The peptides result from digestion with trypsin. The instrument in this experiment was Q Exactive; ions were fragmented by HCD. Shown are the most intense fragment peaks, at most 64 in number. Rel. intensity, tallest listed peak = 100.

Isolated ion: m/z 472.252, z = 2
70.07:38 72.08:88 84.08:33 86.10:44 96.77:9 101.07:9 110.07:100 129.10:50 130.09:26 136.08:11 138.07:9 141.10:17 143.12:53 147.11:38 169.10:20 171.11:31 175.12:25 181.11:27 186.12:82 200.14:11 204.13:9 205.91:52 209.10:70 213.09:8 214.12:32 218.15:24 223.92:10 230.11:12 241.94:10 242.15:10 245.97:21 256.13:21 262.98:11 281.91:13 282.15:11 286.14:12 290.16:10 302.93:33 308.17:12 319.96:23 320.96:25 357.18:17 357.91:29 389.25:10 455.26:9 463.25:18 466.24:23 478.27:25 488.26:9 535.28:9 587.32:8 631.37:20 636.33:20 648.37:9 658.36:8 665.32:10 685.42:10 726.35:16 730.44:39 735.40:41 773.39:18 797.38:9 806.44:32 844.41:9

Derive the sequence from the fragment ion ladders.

The neutral mass is 942.489 Da for the 2+ precursor at m/z 472.252.

Series: y; read from: C-terminus; start: water plus a proton (19.018):
y1 147.11: +128.09 = K
y2 218.15: +71.04 = A
y4 478.27: +260.12 = maybe L/I + M(+15.99), or P + Y; order not shown
y5 535.28: +57.01 = G
y6 636.33: +101.05 = T
y7 735.40: +99.07 = V
y8 806.44: +71.04 = A
Taking the last y ion from MH+ leaves 137.06 = H

Take a proton (1.007) as the start and read the b series from the N-terminus:
b2 209.10: +208.09 = maybe A + H; order not shown
b3 308.17: +99.07 = V
b5 466.24: +158.07 = maybe A + S, or G + T; order not shown
b7 726.35: +260.11 = maybe L/I + M(+15.99), or P + Y; order not shown
b8 797.38: +71.03 = A
From the final b ion to the full peptide (MH+, water subtracted): 128.11 = K

Partial sequence: HAVTG[gap 260.11]AK.

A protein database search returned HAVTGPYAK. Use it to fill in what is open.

Gap 260.11 -> PY (260.116)
Peptide mass: 942.492 Da (calculated).

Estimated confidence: almost certain
Assigned peaks:
70.07,imm. P
72.08,imm. V
84.08,imm. K-17
110.07,imm. H
129.10,y1-18
130.09,y1-17
136.08,imm. Y
143.12,internal-AV-28
147.11,y1
171.11,internal-AV
181.11,a2
200.14,y2-18
209.10,b2
218.15,y2
256.13,internal-TGP
282.15,b6^2+
290.16,b3-18
308.17,b3
463.25,precursor-18^2+
466.24,b5
478.27,y4
535.28,y5
636.33,y6
726.35,b7
735.40,y7
797.38,b8
806.44,y8